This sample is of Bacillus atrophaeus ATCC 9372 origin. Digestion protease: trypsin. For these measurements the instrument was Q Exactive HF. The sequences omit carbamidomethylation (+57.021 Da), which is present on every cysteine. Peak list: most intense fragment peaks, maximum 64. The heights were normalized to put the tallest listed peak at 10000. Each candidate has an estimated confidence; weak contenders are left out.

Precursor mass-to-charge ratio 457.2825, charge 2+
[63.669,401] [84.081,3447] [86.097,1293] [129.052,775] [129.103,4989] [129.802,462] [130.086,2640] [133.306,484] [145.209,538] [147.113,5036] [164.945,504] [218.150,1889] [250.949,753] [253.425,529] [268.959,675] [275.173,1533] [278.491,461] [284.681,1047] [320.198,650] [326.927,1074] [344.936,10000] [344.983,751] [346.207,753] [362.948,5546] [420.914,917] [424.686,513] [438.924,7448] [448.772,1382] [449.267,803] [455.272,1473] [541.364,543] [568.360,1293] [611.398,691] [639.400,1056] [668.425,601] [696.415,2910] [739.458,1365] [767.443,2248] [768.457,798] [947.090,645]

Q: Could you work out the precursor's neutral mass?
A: That works out to 912.550 Da: (m/z − 1.00728) × 2.

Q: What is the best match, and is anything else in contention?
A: RVQALAGAK
Probability correct: 99%

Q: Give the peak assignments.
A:
84.08	imm K-NH3
86.10	imm L/I
129.10	y1-H2O
130.09	y1-NH3
147.11	y1
218.15	y2
275.17	y3
284.68	b5++
320.20	b6++
346.21	y4
448.77	prec-NH3++
455.27	b4
568.36	b5
611.40	a6
639.40	b6
696.42	b7
739.46	a8
767.44	b8

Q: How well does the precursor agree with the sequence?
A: The m/z calculates to 457.2825, so the error is -0.1 ppm.